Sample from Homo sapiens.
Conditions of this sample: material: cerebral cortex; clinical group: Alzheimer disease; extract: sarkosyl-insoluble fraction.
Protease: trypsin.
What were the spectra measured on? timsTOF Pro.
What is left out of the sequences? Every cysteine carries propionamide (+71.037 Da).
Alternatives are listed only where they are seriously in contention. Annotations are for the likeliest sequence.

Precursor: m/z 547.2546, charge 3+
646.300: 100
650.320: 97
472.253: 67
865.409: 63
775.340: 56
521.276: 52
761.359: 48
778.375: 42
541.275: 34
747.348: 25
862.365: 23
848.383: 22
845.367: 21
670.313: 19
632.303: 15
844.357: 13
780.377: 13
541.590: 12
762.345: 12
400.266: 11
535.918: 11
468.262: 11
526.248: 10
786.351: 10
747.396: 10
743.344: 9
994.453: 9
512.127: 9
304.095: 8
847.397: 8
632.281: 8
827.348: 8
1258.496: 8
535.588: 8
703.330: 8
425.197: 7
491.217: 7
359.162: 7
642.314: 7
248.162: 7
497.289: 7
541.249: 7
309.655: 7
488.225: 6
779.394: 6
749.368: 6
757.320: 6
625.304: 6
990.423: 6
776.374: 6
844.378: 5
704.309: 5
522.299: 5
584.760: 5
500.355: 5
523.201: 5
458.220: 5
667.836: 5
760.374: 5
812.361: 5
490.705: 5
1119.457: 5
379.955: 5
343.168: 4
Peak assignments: y2+ +TK at 248.16 | y4+ +CV at 521.28 | y5+ +E at 650.32 | y6+ +Q at 778.38 | y7+ +S at 865.41 | y8+ +E at 994.45 | y9++ +C at 584.76 | b4+ at 472.25 | b5+ +C at 646.30 | b6+ +E at 775.34 | b7+ +S at 862.37 | b8+ +Q at 990.42 | b9+ +E at 1119.46 | y5-H2O+ at 632.30 | y6-H2O+ at 760.37 | y6-NH3+ at 761.36 | y7-H2O+ at 847.40 | y7-NH3+ at 848.38 | b6-H2O+ at 757.32 | b7-H2O+ at 844.36 | a6+ at 747.35 | precursor-H2O+++ at 541.25 | int CE at 304.10
Peptide: LRSDCESQECVTK
Assignment confidence: 99%
Alternative assignments: none
Mods: only the fixed ones
Formula: C64H110N20O26S2
Monoisotopic mass: 1638.7342 Da
Cleavages seen: 7 of 12
Residues the ladder does not order: L1-D4, C10-V11, T12-K13